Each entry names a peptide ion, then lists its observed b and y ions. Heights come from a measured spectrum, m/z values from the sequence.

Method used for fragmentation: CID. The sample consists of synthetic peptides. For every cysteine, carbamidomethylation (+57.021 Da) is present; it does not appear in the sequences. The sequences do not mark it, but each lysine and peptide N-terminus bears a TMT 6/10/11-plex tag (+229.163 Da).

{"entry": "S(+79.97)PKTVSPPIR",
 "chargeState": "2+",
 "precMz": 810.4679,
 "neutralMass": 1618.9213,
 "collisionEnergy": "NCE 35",
 "peak_list": {"385.256": [2.00, "y3"],"397.169": [24.00, "b1"],"482.309": [77.98, "y4"],"569.341": [31.01, "y5"],"612.387": [100.00, "y9²⁺"],"666.870": [1.00, "b8²⁺"],"668.409": [17.00, "y6"],"723.412": [7.00, "b9²⁺"],"769.457": [21.00, "y7"],"851.479": [6.00, "b3"],"952.527": [1.00, "b4"],"1051.595": [7.00, "b5"],"1126.715": [1.00, "y8"],"1138.627": [6.00, "b6"],"1223.767": [75.00, "y9"],"1445.817": [5.00, "b9"]}}

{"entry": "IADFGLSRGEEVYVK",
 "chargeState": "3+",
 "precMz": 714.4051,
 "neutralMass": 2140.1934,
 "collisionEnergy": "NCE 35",
 "peak_list": {"343.254": [5.00, "b1"],"376.276": [10.00, "y1"],"414.291": [3.00, "b2"],"475.344": [8.00, "y2"],"529.318": [46.00, "b3"],"545.316": [7.00, "b8²⁺"],"573.827": [1.00, "b9²⁺"],"638.407": [20.00, "y3"],"648.361": [1.00, "y9²⁺"],"676.387": [3.00, "b4"],"702.870": [11.00, "b11²⁺"],"704.904": [3.00, "y10²⁺"],"733.408": [7.00, "b5"],"737.476": [9.00, "y4"],"752.404": [4.00, "b12²⁺"],"806.948": [100.00, "y12²⁺"],"833.936": [7.00, "b13²⁺"],"846.492": [5.00, "b6"],"864.462": [3.00, "y13²⁺"],"866.518": [6.00, "y5"],"883.470": [7.00, "b14²⁺"],"899.980": [21.00, "y14²⁺"],"933.524": [2.00, "b7"],"995.561": [7.00, "y6"],"1052.583": [6.00, "y7"]}}

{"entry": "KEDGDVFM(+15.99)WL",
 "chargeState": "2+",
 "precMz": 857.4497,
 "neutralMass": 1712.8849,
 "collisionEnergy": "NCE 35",
 "peak_list": {"318.181": [3.57, "y2"],"465.217": [5.36, "y3"],"502.277": [39.28, "b5²⁺"],"551.811": [12.50, "b6²⁺"],"587.428": [3.57, "b1"],"612.285": [3.57, "y4"],"625.345": [37.50, "b7²⁺"],"698.863": [98.19, "b8²⁺"],"711.353": [1.79, "y5"],"716.471": [5.36, "b2"],"791.902": [41.06, "b9²⁺"],"826.380": [100.00, "y6"],"831.498": [46.44, "b3"],"883.402": [3.57, "y7"],"1003.546": [23.22, "b5"],"1102.615": [12.50, "b6"],"1249.683": [12.50, "b7"],"1396.718": [5.36, "b8"]}}

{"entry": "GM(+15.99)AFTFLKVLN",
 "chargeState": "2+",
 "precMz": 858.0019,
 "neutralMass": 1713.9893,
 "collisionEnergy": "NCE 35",
 "peak_list": {"287.192": [2.00, "b1"],"434.227": [3.00, "b2"],"505.264": [4.00, "b3"],"641.392": [3.00, "y9²⁺"],"652.333": [5.00, "b4"],"685.899": [42.99, "b8²⁺"],"702.471": [12.00, "y4"],"714.910": [1.00, "y10²⁺"],"735.433": [100.00, "b9²⁺"],"753.380": [6.00, "b5"],"791.975": [72.02, "b10²⁺"],"815.555": [10.00, "y5"],"900.449": [6.00, "b6"],"962.624": [8.00, "y6"],"1013.533": [7.00, "b7"],"1063.671": [9.00, "y7"],"1210.740": [6.00, "y8"],"1281.777": [4.00, "y9"]}}

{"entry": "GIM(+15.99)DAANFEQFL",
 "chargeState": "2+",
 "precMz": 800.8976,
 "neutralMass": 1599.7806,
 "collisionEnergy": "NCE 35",
 "peak_list": {"279.170": [28.57, "y2"],"407.229": [28.57, "y3"],"536.271": [28.57, "y4"],"547.311": [14.29, "b3"],"662.338": [71.40, "b4"],"683.340": [28.57, "y5"],"733.375": [71.40, "b5"],"804.412": [42.85, "b6"],"868.420": [28.57, "y7"],"918.455": [71.40, "b7"],"1065.524": [100.00, "b8"],"1194.566": [71.40, "b9"],"1322.625": [71.40, "b10"]}}

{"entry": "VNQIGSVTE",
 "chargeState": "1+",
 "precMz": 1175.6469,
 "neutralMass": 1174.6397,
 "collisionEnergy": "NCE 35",
 "peak_list": {"329.239": [1.00, "b1"],"443.282": [10.00, "b2"],"571.340": [48.00, "b3"],"605.314": [2.00, "y6"],"684.424": [50.98, "b4"],"733.373": [1.00, "y7"],"741.446": [26.00, "b5"],"828.478": [64.99, "b6"],"847.416": [2.00, "y8"],"927.546": [100.00, "b7"],"1028.594": [64.99, "b8"]}}

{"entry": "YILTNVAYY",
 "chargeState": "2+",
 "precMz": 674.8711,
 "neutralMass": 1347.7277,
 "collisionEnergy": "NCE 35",
 "peak_list": {"345.145": [32.15, "y2"],"416.182": [11.90, "y3"],"506.318": [2.38, "b2"],"515.250": [2.38, "y4"],"619.402": [9.53, "b3"],"629.293": [2.38, "y5"],"720.449": [2.38, "b4"],"730.341": [1.19, "y6"],"834.492": [7.14, "b5"],"843.425": [1.19, "y7"],"933.561": [29.77, "b6"],"1004.598": [100.00, "b7"],"1167.661": [4.76, "b8"]}}

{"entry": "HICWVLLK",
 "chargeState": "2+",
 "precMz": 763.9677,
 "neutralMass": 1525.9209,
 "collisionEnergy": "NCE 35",
 "peak_list": {"367.229": [60.99, "b1"],"376.276": [64.99, "y1"],"413.715": [3.00, "b4²⁺"],"444.299": [1.00, "y5²⁺"],"463.249": [6.00, "b5²⁺"],"480.313": [45.00, "b2"],"489.360": [50.98, "y2"],"519.791": [2.00, "b6²⁺"],"524.315": [2.00, "y6²⁺"],"576.333": [1.00, "b7²⁺"],"580.857": [2.00, "y7²⁺"],"602.444": [73.00, "y3"],"640.344": [27.00, "b3"],"701.512": [46.00, "y4"],"826.423": [33.01, "b4"],"887.592": [38.99, "y5"],"925.492": [50.00, "b5"],"1038.576": [48.00, "b6"],"1047.622": [100.00, "y6"],"1151.660": [42.99, "b7"],"1160.706": [68.02, "y7"]}}

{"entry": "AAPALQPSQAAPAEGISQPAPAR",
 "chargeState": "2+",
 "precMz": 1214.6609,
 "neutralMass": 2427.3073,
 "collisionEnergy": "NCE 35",
 "peak_list": {"372.244": [13.00, "b2"],"414.246": [1.00, "y4"],"469.297": [3.00, "b3"],"511.299": [9.00, "y5"],"540.334": [15.00, "b4"],"548.791": [4.00, "y11²⁺"],"639.357": [2.00, "y6"],"653.418": [20.00, "b5"],"726.389": [11.00, "y7"],"732.384": [37.01, "y15²⁺"],"781.477": [56.98, "b6"],"839.473": [3.00, "y8"],"888.455": [1.00, "y18²⁺"],"896.495": [24.00, "y9"],"965.562": [3.00, "b8"],"1025.537": [6.00, "y10"],"1029.042": [11.00, "y21²⁺"],"1064.561": [3.00, "y22²⁺"],"1093.620": [6.00, "b9"],"1096.575": [2.00, "y11"],"1164.657": [13.00, "b10"],"1193.627": [49.00, "y12"],"1235.695": [15.00, "b11"],"1264.664": [22.00, "y13"],"1335.702": [12.00, "y14"],"1403.784": [2.00, "b13"],"1463.760": [3.00, "y15"],"1532.827": [10.00, "b14"],"1550.792": [6.00, "y16"],"1589.849": [1.00, "b15"],"1647.845": [100.00, "y17"],"1702.932": [4.00, "b16"],"1775.903": [10.00, "y18"],"1888.988": [3.00, "y19"],"1918.023": [4.00, "b18"],"1960.025": [1.00, "y20"]}}